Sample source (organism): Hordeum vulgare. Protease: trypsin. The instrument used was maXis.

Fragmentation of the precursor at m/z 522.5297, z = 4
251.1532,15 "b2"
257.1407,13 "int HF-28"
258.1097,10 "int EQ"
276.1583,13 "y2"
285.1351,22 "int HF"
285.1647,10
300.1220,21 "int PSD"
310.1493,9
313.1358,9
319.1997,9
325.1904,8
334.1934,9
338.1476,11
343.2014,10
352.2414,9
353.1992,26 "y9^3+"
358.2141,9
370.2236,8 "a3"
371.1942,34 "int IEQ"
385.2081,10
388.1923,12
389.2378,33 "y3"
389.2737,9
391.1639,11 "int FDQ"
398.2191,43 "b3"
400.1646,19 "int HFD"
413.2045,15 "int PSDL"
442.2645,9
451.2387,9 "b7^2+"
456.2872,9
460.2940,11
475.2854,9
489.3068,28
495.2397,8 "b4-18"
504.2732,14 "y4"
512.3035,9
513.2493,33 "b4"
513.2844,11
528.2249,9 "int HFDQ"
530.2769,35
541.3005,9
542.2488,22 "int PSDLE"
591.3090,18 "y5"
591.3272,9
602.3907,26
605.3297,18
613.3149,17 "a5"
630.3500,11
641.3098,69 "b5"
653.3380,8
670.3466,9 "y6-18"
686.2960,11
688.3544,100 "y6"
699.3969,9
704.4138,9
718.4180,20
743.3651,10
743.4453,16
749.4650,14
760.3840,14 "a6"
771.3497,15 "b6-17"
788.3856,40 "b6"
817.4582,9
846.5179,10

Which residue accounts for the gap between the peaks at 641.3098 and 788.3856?
Measured gap 147.0758 versus residue mass 147.0684: a match to phenylalanine (F).

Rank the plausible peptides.
LHFDQFIEQLKPSDLEK [99%]

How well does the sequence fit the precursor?
Computed m/z 522.5257, giving +7.7 ppm error.